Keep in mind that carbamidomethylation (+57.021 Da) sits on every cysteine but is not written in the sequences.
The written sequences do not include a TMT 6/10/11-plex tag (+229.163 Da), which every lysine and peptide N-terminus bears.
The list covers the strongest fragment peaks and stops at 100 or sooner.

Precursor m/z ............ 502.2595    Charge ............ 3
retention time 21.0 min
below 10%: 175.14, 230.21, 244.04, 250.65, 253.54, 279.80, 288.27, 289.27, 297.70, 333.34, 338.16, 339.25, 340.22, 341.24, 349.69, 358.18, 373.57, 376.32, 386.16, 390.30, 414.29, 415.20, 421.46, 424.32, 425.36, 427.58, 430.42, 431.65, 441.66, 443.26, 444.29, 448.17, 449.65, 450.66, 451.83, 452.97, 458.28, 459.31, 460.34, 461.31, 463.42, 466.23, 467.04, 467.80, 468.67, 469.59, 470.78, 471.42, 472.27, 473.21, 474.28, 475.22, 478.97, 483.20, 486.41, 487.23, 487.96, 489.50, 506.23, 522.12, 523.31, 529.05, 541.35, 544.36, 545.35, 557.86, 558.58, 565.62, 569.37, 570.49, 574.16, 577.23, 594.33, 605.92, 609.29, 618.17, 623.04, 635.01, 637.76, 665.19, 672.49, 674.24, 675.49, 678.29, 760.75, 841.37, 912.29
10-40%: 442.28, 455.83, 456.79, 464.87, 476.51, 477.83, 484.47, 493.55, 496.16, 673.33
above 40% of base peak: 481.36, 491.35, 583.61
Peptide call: SINPGETAPSM[Oxidation]R (0.95)
Elemental formula: C59[13C]4H106N17[15N]O22S; Error: +0.8 ppm; Intensity explained: 40%; Residues the ladder does not order: S1-I2, P4-E6, A8-R12
Marked peaks: 577.23 is y5, 678.29 is y6, 481.36 is y9^2+, 430.42 is b2, 544.36 is b3, 464.87 is b7^2+, 455.83 is b7-18^2+, 491.35 is b8-18^2+, 583.61 is b10-18^2+, 496.16 is precursor-18^3+, 545.35 is b3 M+1

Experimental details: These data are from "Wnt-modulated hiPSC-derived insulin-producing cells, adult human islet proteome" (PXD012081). The analysed material came from Homo sapiens. Cells and islets lysed, FASP digestion, TMT 11-plex labelling, offline basic pH reversed-phase fractionation into 12 fractions; nanoLC (Accucore C18, 2.5 h gradient) on Orbitrap Fusion with multi-notch SPS-MS3 quantification. Experimental condition: run type: fraction series; material: hiPSC-derived pancreatic endocrine cells and adult pancreatic islets (mixed in TMT pool); extract: basic pH reversed-phase peptide fraction. The proteins had been digested by trypsin. Peptides were fragmented with CID and the spectra were recorded on Orbitrap Fusion. The fragment scans are low resolution (about ±0.5 m/z).